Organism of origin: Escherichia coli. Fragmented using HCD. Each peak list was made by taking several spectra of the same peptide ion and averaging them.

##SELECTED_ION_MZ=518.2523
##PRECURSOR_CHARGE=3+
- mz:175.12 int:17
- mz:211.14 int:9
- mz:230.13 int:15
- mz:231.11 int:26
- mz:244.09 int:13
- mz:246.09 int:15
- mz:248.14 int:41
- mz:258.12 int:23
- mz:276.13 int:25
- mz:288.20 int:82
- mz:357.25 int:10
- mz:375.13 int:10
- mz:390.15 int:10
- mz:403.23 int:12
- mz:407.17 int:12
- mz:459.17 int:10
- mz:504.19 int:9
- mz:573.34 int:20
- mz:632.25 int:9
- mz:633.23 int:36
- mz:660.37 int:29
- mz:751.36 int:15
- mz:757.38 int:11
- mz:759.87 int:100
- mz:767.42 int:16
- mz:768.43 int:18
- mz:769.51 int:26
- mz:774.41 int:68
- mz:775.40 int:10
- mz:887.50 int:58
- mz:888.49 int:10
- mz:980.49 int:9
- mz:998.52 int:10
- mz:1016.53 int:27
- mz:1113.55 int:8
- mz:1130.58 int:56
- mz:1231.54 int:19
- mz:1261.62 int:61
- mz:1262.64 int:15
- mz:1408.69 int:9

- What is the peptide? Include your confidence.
  QFM(ox)NELNSGLDLR
Confidence: 99%

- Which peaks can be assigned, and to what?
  [(175.12, "y1"), (244.09, "int(NE)"), (248.14, "a2"), (258.12, "b2-H2O"), (276.13, "b2"), (288.20, "y2"), (403.23, "y3"), (573.34, "y5"), (660.37, "y6"), (757.38, "y7-NH3"), (774.41, "y7"), (775.40, "y7 isotope"), (887.50, "y8"), (888.49, "y8 isotope"), (998.52, "y9-H2O"), (1016.53, "y9"), (1113.55, "y10-NH3"), (1130.58, "y10")]

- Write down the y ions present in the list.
  y1, y2, y3, y5, y6, y7, y8, y9 and y10.

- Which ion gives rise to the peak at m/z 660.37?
  m/z 660.37, ion y6, the last 6 residues (SGLDLR), charge 1+.